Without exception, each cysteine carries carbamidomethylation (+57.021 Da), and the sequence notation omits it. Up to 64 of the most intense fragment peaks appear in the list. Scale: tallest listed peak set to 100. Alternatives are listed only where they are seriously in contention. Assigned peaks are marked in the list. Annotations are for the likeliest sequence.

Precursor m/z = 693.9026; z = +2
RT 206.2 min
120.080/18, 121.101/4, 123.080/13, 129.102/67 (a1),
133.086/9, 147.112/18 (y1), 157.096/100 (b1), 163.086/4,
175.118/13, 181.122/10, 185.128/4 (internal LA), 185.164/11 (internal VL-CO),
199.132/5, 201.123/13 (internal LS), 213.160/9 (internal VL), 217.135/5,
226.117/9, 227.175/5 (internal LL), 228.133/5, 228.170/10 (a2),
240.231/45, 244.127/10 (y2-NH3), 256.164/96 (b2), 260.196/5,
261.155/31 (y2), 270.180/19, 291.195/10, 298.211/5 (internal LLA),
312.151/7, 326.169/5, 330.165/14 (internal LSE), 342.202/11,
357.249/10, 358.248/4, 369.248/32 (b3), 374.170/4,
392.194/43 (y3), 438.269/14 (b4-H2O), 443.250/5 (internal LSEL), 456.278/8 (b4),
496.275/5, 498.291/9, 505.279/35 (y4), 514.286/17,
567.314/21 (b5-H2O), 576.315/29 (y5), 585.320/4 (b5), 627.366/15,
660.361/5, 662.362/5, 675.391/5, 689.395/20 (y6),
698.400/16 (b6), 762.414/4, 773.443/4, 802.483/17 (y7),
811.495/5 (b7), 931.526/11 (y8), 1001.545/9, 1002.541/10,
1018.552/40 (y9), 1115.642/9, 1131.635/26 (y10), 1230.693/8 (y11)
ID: (+43.01)-LVLSELLAIMNK
Confidence: very strong
Other possibilities: none
Modified residues: carbamylation on the N-terminus | Elemental formula: C62H111N15O18S | Calculated mass: 1385.7952 Da | Precursor error: -3.3 ppm | Source protein: Integrator complex subunit 2 (INTS2, Q9H0H0) | Neutral mass: 1385.791 Da | Order not fixed by the main ion series: none

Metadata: Sample origin: Homo sapiens. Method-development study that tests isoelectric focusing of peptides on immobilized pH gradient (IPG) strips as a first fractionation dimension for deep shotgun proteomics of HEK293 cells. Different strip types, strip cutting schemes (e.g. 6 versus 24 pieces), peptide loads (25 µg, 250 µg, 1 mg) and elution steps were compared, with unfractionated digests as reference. Sample details: run type: fraction series; strain: HEK293; material: cells; dose: 1 mg peptide; fraction: 01. The digestion used trypsin. Fragmentation type: HCD.